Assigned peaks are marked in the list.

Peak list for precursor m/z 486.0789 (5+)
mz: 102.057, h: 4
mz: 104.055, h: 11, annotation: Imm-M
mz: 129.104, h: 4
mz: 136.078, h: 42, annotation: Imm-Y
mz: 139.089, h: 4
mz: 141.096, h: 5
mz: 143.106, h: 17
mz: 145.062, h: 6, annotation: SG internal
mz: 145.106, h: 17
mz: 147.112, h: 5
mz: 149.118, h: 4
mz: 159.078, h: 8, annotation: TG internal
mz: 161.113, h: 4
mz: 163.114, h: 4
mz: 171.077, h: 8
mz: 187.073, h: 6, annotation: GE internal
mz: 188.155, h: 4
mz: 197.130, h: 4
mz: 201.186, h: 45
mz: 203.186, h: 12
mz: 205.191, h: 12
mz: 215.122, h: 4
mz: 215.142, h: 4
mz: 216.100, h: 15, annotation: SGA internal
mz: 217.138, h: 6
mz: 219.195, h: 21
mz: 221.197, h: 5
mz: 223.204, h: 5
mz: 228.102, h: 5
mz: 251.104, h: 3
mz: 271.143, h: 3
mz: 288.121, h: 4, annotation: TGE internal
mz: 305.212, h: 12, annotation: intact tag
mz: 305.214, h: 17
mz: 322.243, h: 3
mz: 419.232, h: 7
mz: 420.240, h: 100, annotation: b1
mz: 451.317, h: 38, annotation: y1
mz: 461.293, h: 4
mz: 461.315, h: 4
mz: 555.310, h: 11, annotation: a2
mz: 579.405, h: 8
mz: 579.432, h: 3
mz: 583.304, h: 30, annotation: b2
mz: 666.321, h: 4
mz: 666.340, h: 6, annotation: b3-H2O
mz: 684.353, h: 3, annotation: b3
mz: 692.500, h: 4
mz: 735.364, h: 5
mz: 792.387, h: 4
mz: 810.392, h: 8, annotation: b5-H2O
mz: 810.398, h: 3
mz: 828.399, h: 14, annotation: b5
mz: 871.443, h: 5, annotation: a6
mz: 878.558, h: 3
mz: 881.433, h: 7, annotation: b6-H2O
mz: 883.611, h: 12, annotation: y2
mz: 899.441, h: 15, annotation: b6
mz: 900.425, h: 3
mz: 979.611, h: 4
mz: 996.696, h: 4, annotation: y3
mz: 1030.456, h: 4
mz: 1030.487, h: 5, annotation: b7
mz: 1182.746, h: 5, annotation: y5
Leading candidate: [+304.2054]-DYTSGAMLTGELK[+304.2054]K[+304.2054]
Probability: 99%
Chemical formula: C86[13C]21H180N25[15N]3O32S; Calculated monoisotopic mass: 2425.3655 Da; Bonds covered: 10 of 13

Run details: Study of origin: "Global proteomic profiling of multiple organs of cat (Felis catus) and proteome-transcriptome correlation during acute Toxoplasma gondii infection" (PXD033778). The sample was sourced from Felis catus. The sample: time: 7 days post-infection. The peptides result from digestion with trypsin. These spectra were measured on TripleTOF 5600.